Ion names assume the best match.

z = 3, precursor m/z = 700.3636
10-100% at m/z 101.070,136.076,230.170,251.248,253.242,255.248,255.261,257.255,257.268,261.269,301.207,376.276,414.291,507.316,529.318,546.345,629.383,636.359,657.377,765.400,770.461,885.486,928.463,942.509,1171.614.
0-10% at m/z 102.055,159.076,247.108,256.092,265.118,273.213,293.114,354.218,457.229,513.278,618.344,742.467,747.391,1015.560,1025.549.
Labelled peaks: 376.276: y1 +K[TMT6plex] | 507.316: y2 +M | 636.359: y3 +E | 765.400: y4 +E | 928.463: y5 +Y | 301.207: b1 +[TMT6plex]-A | 414.291: b2 +L | 529.318: b3 +D | 657.377: b4 +Q | 770.461: b5 +L | 885.486: b6 +D | 942.509: b7 +G | 1171.614: b9 +TQ | 618.344: y3-H2O | 747.391: y4-H2O | 1025.549: b8-H2O | 273.213: a1 | 629.383: a4 | 742.467: a5 | 159.076: internal-GT | 265.118: internal-YE-CO | 293.114: internal-YE | 101.070: imm(Q) | 102.055: imm(E) | 136.076: imm(Y) | 230.170: tag ion
Ranked matches:
- [TMT6plex]-ALDQLDGTQYEEMK[TMT6plex]	confident, 99%
Theoretical neutral mass: 2098.0658 Da
Precursor mass error: +1.5 ppm
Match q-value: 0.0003
Species: Cyprinodon variegatus
Stretches of unproven order: T8-Q9

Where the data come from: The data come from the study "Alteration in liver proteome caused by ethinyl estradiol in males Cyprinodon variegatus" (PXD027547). Organism: Cyprinodon variegatus. Sample conditions: run type: fraction series; material: liver; sex: male; TMT mix: 5 ethinyl estradiol 100 ng/L pools and 5 solvent control (DMSO) pools; time: 7 days exposure. Enzyme used for proteolysis: trypsin. Note that the instrument was LTQ Orbitrap Elite.